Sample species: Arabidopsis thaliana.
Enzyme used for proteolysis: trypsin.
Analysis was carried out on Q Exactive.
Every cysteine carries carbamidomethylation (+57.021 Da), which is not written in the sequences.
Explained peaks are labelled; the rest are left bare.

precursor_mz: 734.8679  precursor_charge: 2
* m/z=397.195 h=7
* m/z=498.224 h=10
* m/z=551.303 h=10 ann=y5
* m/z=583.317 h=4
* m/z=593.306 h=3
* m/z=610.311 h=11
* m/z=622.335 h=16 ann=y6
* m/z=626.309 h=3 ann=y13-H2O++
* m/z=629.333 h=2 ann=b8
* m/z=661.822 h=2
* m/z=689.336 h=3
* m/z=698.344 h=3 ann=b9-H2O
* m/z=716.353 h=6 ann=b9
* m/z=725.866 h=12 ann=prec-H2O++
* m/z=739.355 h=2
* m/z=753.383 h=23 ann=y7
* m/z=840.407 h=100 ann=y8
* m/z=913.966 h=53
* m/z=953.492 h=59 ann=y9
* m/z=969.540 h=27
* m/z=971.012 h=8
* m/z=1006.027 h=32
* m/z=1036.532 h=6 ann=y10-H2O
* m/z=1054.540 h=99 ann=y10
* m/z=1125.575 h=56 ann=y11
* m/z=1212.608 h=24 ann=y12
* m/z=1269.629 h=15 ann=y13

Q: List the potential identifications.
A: AGAGSATLSMAYAAAR 0.99

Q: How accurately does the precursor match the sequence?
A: The theoretical m/z is 734.8643, which gives an error of +4.9 ppm.

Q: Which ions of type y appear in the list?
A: y5, y6, y7, y8, y9, y10, y11, y12 and y13.

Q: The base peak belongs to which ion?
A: The identity of the m/z 840.407 peak is y8: the last 8 residues (SMAYAAAR), charge 1+.